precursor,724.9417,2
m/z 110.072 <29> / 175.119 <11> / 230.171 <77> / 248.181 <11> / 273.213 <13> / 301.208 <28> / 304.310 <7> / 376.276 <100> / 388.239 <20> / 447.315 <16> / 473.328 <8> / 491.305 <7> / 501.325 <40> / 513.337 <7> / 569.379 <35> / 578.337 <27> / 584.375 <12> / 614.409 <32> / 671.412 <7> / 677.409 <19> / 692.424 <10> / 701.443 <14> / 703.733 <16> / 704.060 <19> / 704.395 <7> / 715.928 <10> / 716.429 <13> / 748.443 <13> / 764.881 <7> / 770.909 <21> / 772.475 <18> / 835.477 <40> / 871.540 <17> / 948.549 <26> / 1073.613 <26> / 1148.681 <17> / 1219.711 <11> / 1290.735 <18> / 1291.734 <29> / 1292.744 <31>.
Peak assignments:
y1	376.28
y2	491.31
y3	578.34
y4	677.41
y5	748.44
y6	835.48
y7	948.55
y9	1148.68
b1	301.21
b2	388.24
b3	501.33
b4	614.41
b5	701.44
b6	772.48
b7	871.54
b9	1073.61
a1	273.21
a3	473.33
precursor-H2O^2	715.93
precursor-NH3^2	716.43
intact tag	230.17
Interpretation: [+229.1629]-ASLISAVSDK[+229.1629] (99%)
Modified residues: a TMT 6/10/11-plex tag on the N-terminus and a TMT 6/10/11-plex tag on K10
Chemical formula: C58[13C]8H115N13[15N]2O20
Theoretical neutral mass: 1447.8652 Da
Mass error: +2.5 ppm
Intensity explained: 65%
Protein: Tumor susceptibility gene 101 protein (Tsg101, Q6IRE4)
Location: 229-238
Organism: Rattus norvegicus

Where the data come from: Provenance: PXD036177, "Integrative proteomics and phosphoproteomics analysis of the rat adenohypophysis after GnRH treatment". The sample was obtained from Rattus norvegicus. The sample: material: adenohypophysis; multiplexed conditions: negative control and GnRH (gonadorelin) treated. Peptides were produced with trypsin as the protease. Fragmentation was carried out by HCD, with Q Exactive HF as the instrument.